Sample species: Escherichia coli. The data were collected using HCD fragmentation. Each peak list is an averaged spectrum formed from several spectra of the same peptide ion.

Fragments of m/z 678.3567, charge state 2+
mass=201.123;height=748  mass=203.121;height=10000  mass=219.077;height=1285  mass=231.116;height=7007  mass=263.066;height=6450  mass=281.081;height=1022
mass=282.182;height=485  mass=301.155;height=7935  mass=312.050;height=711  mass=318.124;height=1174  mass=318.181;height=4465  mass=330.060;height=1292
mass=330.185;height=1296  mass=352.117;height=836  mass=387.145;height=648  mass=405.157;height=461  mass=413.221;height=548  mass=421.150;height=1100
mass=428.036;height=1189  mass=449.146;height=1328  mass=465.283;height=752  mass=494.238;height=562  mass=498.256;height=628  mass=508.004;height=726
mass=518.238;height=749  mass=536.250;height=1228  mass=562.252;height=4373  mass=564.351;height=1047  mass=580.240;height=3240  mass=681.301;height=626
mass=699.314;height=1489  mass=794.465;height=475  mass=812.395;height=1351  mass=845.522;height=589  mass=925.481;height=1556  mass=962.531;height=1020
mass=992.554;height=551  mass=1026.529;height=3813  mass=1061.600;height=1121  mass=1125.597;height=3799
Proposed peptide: MVVTLIHPIAM[+15.9949]D (0.99)
Molecular formula: C60H102N14O17S2; Calculated mass: 1354.6989 Da; Matched intensity: 64%; Bonds covered: 8 of 11; Stretches of unproven order: M1-V2, P8-I9, M11-D12
Peak annotations: a2 at 203.12, b2 at 231.12, y2-H2O at 263.07, y5 at 562.25, y9 at 1026.53, y10 at 1125.60, y8 at 925.48, y6 at 699.31, y7 at 812.40, b3 at 330.19, int(AM[+15.9949]) at 219.08, y10-CH4SO at 1061.60, y2 at 281.08, y9-CH4SO at 962.53, y3 at 352.12, int(TLIH) at 465.28, int(VT) at 201.12, y5-CH4SO at 498.26, y6-H2O at 681.30, b4-H2O at 413.22, int(PIA) at 282.18, b7 at 794.47